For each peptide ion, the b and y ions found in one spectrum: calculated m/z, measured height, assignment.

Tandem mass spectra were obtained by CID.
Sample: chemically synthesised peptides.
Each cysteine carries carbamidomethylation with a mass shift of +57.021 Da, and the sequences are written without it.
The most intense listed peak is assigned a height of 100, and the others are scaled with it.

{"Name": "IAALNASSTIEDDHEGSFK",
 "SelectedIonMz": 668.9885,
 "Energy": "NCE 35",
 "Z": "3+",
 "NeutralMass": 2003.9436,
 "MZ": [219.621, 256.166, 284.142, 294.181, 352.672, 369.250, 381.213, 410.185, 438.235, 467.699, 483.293, 532.220, 554.330, 567.277, 588.762, 639.286, 641.362, 682.802, 704.336, 726.318, 728.394, 761.836, 784.365, 818.858, 819.363, 829.441, 856.392, 875.400, 910.919, 934.390, 942.525, 946.437, 1063.433, 1071.568, 1176.517, 1186.595, 1277.564, 1301.622, 1364.596, 1451.629, 1522.666],
 "relInt": [1, 5, 1, 1, 1, 2, 1, 1, 2, 1, 2, 1, 2, 1, 1, 2, 2, 3, 1, 13, 1, 19, 1, 58, 58, 1, 1, 26, 100, 1, 1, 26, 2, 1, 1, 1, 1, 1, 1, 1, 1],
 "label": ["y4++", "b3+", "y5++", "y2+", "y6++", "b4+", "y3+", "y7++", "y4+", "y8++", "b5+", "y9++", "b6+", "y5+", "y10++", "y11++", "b7+", "y12++", "y6+", "y13++", "b8+", "y14++", "b15++", "y15++", "y7+", "b9+", "b17++", "y16++", "y17++", "y8+", "b10+", "y18++", "y9+", "b11+", "y10+", "b12+", "y11+", "b13+", "y12+", "y13+", "y14+"]}

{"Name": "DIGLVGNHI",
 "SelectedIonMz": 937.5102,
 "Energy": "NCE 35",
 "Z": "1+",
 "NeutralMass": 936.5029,
 "MZ": [269.161, 286.140, 383.204, 399.224, 440.225, 498.292, 539.294, 555.314, 652.378, 669.357, 709.399, 806.416, 822.483],
 "relInt": [4, 2, 6, 4, 27, 5, 24, 2, 18, 5, 46, 100, 56],
 "label": ["y2+", "b3+", "y3+", "b4+", "y4+", "b5+", "y5+", "b6+", "y6+", "b7+", "y7+", "b8+", "y8+"]}

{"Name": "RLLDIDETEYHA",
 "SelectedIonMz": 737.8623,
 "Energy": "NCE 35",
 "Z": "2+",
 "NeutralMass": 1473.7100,
 "MZ": [227.114, 270.192, 383.277, 390.177, 428.232, 478.756, 489.214, 498.303, 519.220, 611.388, 620.267, 624.809, 693.338, 726.414, 749.310, 855.457, 864.337, 956.505, 977.421, 1085.547, 1092.448, 1205.532, 1248.611, 1318.616],
 "relInt": [12, 1, 3, 20, 1, 1, 1, 55, 2, 8, 9, 3, 100, 33, 10, 18, 5, 7, 33, 67, 2, 2, 95, 1],
 "label": ["y2+", "b2+", "b3+", "y3+", "b7++", "b8++", "y8++", "b4+", "y4+", "b5+", "y5+", "b10++", "b11++", "b6+", "y6+", "b7+", "y7+", "b8+", "y8+", "b9+", "y9+", "y10+", "b10+", "y11+"]}

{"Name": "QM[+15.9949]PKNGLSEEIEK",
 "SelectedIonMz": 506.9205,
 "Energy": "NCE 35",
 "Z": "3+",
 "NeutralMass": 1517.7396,
 "MZ": [147.113, 195.123, 251.128, 276.101, 276.155, 324.166, 336.660, 367.682, 373.154, 389.239, 393.202, 424.224, 452.735, 501.240, 501.249, 518.282, 565.761, 573.804, 615.292, 622.303, 622.330, 647.325, 672.313, 686.824, 734.357, 785.397, 847.441, 872.429, 904.462, 1018.505],
 "relInt": [1, 1, 1, 3, 3, 1, 1, 6, 1, 3, 3, 1, 1, 100, 100, 3, 1, 1, 1, 27, 27, 4, 1, 2, 23, 1, 1, 1, 1, 1],
 "label": ["y1+", "y3++", "b4++", "b2+", "y2+", "y5++", "b6++", "y6++", "b3+", "y3+", "b7++", "y7++", "y8++", "b9++", "b4+", "y4+", "b10++", "y10++", "b5+", "b11++", "y11++", "y5+", "b6+", "b12++", "y6+", "b7+", "y7+", "b8+", "y8+", "y9+"]}

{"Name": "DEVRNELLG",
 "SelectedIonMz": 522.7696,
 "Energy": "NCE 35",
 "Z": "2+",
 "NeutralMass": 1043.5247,
 "MZ": [189.123, 245.077, 302.207, 344.145, 351.201, 372.170, 400.735, 428.712, 431.250, 465.256, 485.254, 500.246, 545.293, 614.289, 701.394, 743.332, 800.462, 856.416, 929.505, 969.500],
 "relInt": [7, 2, 1, 1, 1, 1, 1, 13, 1, 1, 100, 2, 1, 1, 2, 3, 2, 35, 1, 1],
 "label": ["y2+", "b2+", "y3+", "b3+", "y6++", "b6++", "y7++", "b7++", "y4+", "y8++", "b8++", "b4+", "y5+", "b5+", "y6+", "b6+", "y7+", "b7+", "y8+", "b8+"]}

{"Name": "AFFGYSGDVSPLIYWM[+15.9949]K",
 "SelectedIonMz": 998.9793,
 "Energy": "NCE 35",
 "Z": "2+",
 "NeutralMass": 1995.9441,
 "MZ": [294.148, 366.181, 423.203, 480.228, 527.276, 576.810, 586.266, 634.323, 643.291, 673.298, 706.350, 730.320, 756.375, 787.882, 816.392, 845.346, 869.459, 889.927, 944.415, 966.512, 1031.447, 1053.544, 1128.500, 1152.612, 1241.584, 1267.639, 1324.661, 1354.668, 1411.693, 1517.731, 1574.756, 1631.777, 1703.810, 1778.846, 1850.846],
 "relInt": [2, 1, 2, 20, 1, 1, 8, 1, 100, 6, 2, 2, 15, 3, 8, 14, 1, 32, 40, 63, 23, 87, 1, 17, 12, 12, 26, 67, 31, 17, 5, 4, 7, 1, 5],
 "label": ["y2+", "b3+", "b4+", "y3+", "y8++", "y9++", "b5+", "y10++", "y4+", "b6+", "y12++", "b7+", "y5+", "y13++", "y14++", "b8+", "y6+", "y15++", "b9+", "y7+", "b10+", "y8+", "b11+", "y9+", "b12+", "y10+", "y11+", "b13+", "y12+", "b14+", "y13+", "y14+", "b15+", "y15+", "b16+"]}

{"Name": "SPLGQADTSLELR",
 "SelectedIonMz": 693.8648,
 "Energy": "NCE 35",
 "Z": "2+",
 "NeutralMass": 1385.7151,
 "MZ": [288.203, 298.176, 355.198, 417.222, 417.246, 483.256, 516.770, 530.330, 545.280, 554.293, 601.822, 617.362, 650.349, 669.320, 718.409, 770.368, 833.436, 857.400, 904.473, 970.484, 1032.532, 1089.553, 1099.527, 1202.638, 1212.611],
 "relInt": [21, 11, 7, 9, 9, 20, 1, 10, 1, 14, 16, 19, 24, 20, 37, 5, 57, 3, 100, 4, 24, 84, 19, 19, 7],
 "label": ["y2+", "b3+", "b4+", "y7++", "y3+", "b5+", "y9++", "y4+", "y10++", "b6+", "y11++", "y5+", "y12++", "b7+", "y6+", "b8+", "y7+", "b9+", "y8+", "b10+", "y9+", "y10+", "b11+", "y11+", "b12+"]}

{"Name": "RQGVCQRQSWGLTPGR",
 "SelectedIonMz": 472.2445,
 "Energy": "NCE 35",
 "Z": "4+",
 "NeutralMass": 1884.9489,
 "MZ": [143.087, 165.100, 175.119, 215.624, 221.132, 232.140, 272.166, 285.167, 295.821, 301.147, 329.193, 338.507, 342.188, 365.177, 367.517, 386.544, 393.716, 429.544, 430.241, 437.233, 441.257, 443.227, 448.551, 482.574, 486.246, 501.262, 507.257, 515.597, 519.928, 534.604, 543.325, 550.773, 552.279, 571.286, 579.312, 600.346, 601.287, 643.812, 672.323, 723.357, 728.865, 729.346, 779.389, 786.426, 801.402, 856.426, 865.431, 873.458, 885.447, 1100.538],
 "relInt": [1, 5, 4, 7, 1, 5, 5, 2, 1, 5, 55, 2, 3, 2, 4, 4, 13, 34, 45, 3, 7, 6, 16, 2, 21, 1, 12, 3, 100, 1, 9, 25, 4, 3, 3, 26, 11, 45, 74, 2, 32, 32, 6, 2, 1, 1, 1, 1, 1, 1],
 "label": ["b2++", "y3++", "y1+", "y4++", "b4++", "y2+", "y5++", "b2+", "b7+++", "b5++", "y3+", "b8+++", "b3+", "b6++", "b9+++", "y10+++", "y7++", "b10+++", "y4+", "y8++", "b4+", "b7++", "b11+++", "y12+++", "b12+++", "y9++", "b8++", "y13+++", "b13+++", "y14+++", "y5+", "b9++", "b14+++", "b15+++", "y10++", "y6+", "b5+", "b10++", "b11++", "y12++", "b12++", "b6+", "b13++", "y7+", "y14++", "b15++", "y15++", "y8+", "b7+", "b9+"]}

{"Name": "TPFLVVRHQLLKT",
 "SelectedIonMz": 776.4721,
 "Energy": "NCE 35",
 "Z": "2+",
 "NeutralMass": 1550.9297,
 "MZ": [248.160, 346.176, 361.245, 370.227, 407.253, 448.277, 459.260, 474.329, 497.811, 539.811, 547.346, 558.329, 596.353, 602.387, 652.896, 657.397, 677.422, 716.943, 725.948, 739.446, 813.498, 895.547, 950.557, 994.616, 1078.616, 1093.684, 1191.700, 1206.768, 1304.784, 1353.837, 1432.879],
 "relInt": [10, 4, 6, 3, 4, 1, 4, 3, 3, 9, 2, 5, 52, 6, 38, 11, 8, 100, 23, 6, 9, 8, 9, 10, 9, 7, 11, 2, 13, 2, 1],
 "label": ["y2+", "b3+", "y3+", "y6++", "b7++", "y7++", "b4+", "y4+", "y8++", "b9++", "y9++", "b5+", "b10++", "y5+", "b11++", "b6+", "y11++", "b12++", "y12++", "y6+", "b7+", "y7+", "b8+", "y8+", "b9+", "y9+", "b10+", "y10+", "b11+", "y11+", "b12+"]}

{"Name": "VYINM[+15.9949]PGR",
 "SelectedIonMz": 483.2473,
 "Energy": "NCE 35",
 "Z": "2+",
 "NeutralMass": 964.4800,
 "MZ": [175.119, 232.140, 238.618, 263.139, 295.639, 329.193, 352.181, 376.223, 433.713, 476.229, 490.266, 590.271, 637.301, 703.356, 734.354, 791.376, 866.419],
 "relInt": [1, 1, 1, 44, 1, 32, 19, 9, 17, 9, 1, 52, 14, 100, 1, 1, 5],
 "label": ["y1+", "y2+", "y4++", "b2+", "y5++", "y3+", "y6++", "b3+", "y7++", "y4+", "b4+", "y5+", "b5+", "y6+", "b6+", "b7+", "y7+"]}

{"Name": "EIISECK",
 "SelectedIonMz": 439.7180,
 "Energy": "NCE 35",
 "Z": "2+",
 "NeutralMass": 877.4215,
 "MZ": [147.113, 243.134, 262.113, 307.143, 318.655, 356.218, 375.197, 523.218, 572.293, 636.302, 732.323, 749.386],
 "relInt": [6, 17, 1, 35, 48, 3, 2, 100, 2, 45, 4, 1],
 "label": ["y1+", "b2+", "y4++", "y2+", "y5++", "b3+", "y6++", "y4+", "b5+", "y5+", "b6+", "y6+"]}

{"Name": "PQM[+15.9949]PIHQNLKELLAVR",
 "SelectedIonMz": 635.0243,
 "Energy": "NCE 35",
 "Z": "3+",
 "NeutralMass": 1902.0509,
 "MZ": [226.119, 274.187, 286.200, 345.224, 360.679, 373.154, 414.769, 424.708, 458.309, 470.207, 471.311, 481.729, 528.332, 538.271, 571.393, 583.291, 592.362, 602.319, 660.891, 666.840, 700.435, 717.433, 720.350, 723.382, 765.959, 779.924, 815.443, 828.530, 839.477, 848.408, 864.977, 903.506, 941.614, 962.451, 1055.657, 1075.535, 1183.716, 1203.630, 1320.775, 1433.859],
 "relInt": [14, 1, 1, 4, 1, 13, 3, 4, 6, 3, 2, 7, 6, 10, 10, 12, 9, 13, 15, 3, 20, 4, 6, 5, 100, 3, 3, 14, 82, 2, 3, 3, 5, 1, 3, 2, 1, 1, 1, 1],
 "label": ["b2+", "y2+", "y5++", "y3+", "b6++", "b3+", "y7++", "b7++", "y4+", "b4+", "y8++", "b8++", "y9++", "b9++", "y5+", "b5+", "y10++", "b10++", "y11++", "b11++", "y6+", "y12++", "b6+", "b12++", "y13++", "b13++", "b14++", "y7+", "y14++", "b7+", "b15++", "y15++", "y8+", "b8+", "y9+", "b9+", "y10+", "b10+", "y11+", "y12+"]}

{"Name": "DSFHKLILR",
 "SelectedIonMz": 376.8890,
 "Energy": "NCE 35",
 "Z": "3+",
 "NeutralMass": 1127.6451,
 "MZ": [144.605, 175.119, 201.147, 203.066, 244.100, 257.689, 288.203, 308.148, 321.737, 364.690, 390.266, 401.287, 421.232, 463.800, 477.774, 487.194, 507.316, 514.371, 615.289, 642.466, 728.373, 779.525, 841.457],
 "relInt": [1, 40, 7, 16, 1, 13, 61, 3, 26, 31, 53, 81, 12, 100, 3, 11, 34, 34, 11, 14, 4, 1, 1],
 "label": ["y2++", "y1+", "y3++", "b2+", "b4++", "y4++", "y2+", "b5++", "y5++", "b6++", "y6++", "y3+", "b7++", "y7++", "b8++", "b4+", "y8++", "y4+", "b5+", "y5+", "b6+", "y6+", "b7+"]}